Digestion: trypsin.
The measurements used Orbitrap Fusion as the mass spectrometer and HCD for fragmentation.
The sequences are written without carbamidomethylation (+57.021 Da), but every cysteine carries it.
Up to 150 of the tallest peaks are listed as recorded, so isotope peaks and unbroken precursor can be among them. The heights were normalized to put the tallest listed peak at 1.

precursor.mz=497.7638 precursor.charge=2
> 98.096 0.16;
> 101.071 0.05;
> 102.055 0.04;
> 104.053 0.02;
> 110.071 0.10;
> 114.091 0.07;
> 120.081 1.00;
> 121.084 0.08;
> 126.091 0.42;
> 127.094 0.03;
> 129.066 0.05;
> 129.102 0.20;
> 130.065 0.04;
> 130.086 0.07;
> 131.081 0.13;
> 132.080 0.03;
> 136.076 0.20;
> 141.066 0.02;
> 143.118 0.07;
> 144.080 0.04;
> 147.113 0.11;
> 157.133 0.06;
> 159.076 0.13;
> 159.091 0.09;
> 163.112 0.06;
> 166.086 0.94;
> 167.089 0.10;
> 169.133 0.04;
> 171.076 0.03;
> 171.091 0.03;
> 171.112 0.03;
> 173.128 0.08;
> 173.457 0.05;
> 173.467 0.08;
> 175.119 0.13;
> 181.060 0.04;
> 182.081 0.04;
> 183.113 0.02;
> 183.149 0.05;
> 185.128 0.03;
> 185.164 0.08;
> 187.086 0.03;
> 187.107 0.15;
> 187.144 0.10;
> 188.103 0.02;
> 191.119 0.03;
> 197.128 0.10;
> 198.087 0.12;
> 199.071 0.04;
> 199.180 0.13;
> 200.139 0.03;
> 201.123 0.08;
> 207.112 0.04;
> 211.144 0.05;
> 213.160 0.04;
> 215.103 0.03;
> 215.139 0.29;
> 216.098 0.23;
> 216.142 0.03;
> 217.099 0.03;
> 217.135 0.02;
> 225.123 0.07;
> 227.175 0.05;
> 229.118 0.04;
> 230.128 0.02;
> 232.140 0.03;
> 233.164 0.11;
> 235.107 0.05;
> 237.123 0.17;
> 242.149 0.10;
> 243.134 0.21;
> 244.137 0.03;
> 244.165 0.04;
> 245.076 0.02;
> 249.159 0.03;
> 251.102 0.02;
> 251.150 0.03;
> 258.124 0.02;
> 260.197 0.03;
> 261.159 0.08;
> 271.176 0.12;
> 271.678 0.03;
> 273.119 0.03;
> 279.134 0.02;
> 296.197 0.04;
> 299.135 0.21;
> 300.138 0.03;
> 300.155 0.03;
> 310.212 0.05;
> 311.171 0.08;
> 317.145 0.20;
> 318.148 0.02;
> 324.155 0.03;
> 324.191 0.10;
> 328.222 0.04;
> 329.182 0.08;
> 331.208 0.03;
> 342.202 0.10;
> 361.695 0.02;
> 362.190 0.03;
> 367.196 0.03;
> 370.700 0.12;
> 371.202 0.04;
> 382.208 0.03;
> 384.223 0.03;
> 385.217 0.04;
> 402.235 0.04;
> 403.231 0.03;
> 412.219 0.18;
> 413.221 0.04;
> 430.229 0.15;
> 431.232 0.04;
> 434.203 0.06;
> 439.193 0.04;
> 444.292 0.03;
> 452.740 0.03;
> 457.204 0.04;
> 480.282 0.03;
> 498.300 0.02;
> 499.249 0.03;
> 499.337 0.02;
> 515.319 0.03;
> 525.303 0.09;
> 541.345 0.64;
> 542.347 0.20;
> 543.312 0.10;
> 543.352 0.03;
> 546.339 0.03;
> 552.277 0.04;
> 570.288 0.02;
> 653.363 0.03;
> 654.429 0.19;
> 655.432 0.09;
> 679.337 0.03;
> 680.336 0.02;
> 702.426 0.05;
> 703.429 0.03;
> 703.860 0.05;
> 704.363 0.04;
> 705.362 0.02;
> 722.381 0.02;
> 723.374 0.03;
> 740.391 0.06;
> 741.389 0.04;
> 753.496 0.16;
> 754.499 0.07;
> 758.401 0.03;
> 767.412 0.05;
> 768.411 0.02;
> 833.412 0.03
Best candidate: TNTILQSAF, 99%
Calculated monoisotopic mass: 993.5131 Da
Precursor mass error: -0.1 ppm
Explained intensity: 36%
Bonds covered: 7 of 8
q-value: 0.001
Ions assigned: y1 (166.086), y2 (237.123), y3 (324.155), b2 (216.098), b3 (317.145), b4 (430.229), b5 (543.312), b7 (758.401), y4-H2O (434.203), b2-H2O (198.087), b2-NH3 (199.071), b3-H2O (299.135), b4-H2O (412.219), b5-H2O (525.303), b6-H2O (653.363), b7-H2O (740.391), a2 (188.103), a4 (402.235), a5 (515.319), internal TIL-H2O (310.212), internal NTI-H2O (311.171), internal TIL (328.222), internal NTI (329.182), Q immonium (101.071), F immonium (120.081), F immonium isotope (121.084), y1 isotope (167.089), b2 isotope (217.099), b3-H2O isotope (300.138), b3 isotope (318.148), b4-H2O isotope (413.221), b4 isotope (431.232), b7-H2O isotope (741.389)